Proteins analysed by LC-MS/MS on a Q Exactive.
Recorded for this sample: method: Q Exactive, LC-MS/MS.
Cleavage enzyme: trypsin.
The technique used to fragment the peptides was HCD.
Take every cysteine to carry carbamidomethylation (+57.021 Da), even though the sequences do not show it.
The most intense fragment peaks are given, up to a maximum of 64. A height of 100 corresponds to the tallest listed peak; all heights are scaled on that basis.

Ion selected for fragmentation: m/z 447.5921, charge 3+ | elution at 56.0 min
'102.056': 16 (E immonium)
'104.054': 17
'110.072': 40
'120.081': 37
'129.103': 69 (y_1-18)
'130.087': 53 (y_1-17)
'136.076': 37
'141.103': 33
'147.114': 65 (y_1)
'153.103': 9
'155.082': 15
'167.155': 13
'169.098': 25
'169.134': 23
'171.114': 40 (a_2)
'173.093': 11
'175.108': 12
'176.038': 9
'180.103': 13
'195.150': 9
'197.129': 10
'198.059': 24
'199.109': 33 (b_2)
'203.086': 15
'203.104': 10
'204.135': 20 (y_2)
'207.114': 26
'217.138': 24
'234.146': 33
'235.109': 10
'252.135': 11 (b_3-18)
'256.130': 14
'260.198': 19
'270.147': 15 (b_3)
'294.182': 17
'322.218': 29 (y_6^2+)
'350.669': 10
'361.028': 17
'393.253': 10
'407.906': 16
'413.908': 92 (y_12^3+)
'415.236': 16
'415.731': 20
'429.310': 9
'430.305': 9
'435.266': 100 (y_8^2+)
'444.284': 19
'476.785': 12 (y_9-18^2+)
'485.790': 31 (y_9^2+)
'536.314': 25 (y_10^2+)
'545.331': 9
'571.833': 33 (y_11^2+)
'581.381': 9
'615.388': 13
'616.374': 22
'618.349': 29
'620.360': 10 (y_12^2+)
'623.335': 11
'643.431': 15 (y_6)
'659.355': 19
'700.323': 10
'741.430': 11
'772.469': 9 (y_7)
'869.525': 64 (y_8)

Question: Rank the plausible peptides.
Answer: TPATTPEARVLGK (99%)